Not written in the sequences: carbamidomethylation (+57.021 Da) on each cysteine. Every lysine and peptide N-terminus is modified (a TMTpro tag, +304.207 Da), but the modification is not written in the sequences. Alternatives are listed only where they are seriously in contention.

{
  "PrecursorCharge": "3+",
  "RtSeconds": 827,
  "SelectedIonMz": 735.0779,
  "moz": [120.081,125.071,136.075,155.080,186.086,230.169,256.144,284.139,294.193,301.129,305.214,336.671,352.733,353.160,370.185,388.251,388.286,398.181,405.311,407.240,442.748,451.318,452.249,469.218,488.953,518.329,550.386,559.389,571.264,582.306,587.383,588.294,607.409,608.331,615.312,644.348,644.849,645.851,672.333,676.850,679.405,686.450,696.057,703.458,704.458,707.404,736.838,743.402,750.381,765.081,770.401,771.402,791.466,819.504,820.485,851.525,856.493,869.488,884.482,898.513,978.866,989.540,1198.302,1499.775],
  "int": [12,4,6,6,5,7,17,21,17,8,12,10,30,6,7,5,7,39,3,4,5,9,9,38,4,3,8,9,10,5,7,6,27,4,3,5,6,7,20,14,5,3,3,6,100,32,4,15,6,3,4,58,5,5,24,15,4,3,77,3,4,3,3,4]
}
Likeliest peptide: M(+15.99)YGVLPWNAFPGKV
Probability correct: 99%
Runners-up: none in contention
Mods: oxidation on M1
Formula: C93[13C]14H161N19[15N]4O24S
Calculated mass: 2202.2157 Da
Precursor error: -1.7 ppm
Explained intensity: 74%
Cleavages seen: 9 of 13
Neutral mass: 2202.212 Da
Cleavage: one end was not made by the enzyme
Residues the ladder does not order: P6-A9, K13-V14
Labelled peaks: 550.386 y(2), 607.409 y(3), 704.458 y(4), 352.733 y(4)(2+), 851.525 y(5), 452.249 b(1), 615.312 b(2), 672.333 b(3), 771.402 b(4), 884.482 b(5), 1499.775 b(10), 686.450 y(4)-H2O, 608.331 b(3)-CH4SO, 707.404 b(4)-CH4SO, 820.485 b(5)-CH4SO, 743.402 a(4), 856.493 a(5), 155.080 int(PG), 186.086 int(NA), 256.144 int(PW-CO), 284.139 int(PW), 301.129 int(WN), 398.181 int(PWN), 469.218 int(PWNA), 587.383 int(PGK), 120.081 F immonium, 136.075 Y immonium, 305.214 cleaved tag

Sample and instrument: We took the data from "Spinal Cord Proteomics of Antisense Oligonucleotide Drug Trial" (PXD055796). The analysed material came from Homo sapiens. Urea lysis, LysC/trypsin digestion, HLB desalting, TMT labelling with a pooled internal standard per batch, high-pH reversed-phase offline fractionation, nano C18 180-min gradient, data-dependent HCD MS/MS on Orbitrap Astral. Sample conditions: run type: fraction series; material: spinal cord tissue; extract: high-pH reversed-phase peptide fraction; fraction: 55. Protease: trypsin. Precursors were fragmented using HCD; instrument: Orbitrap Astral.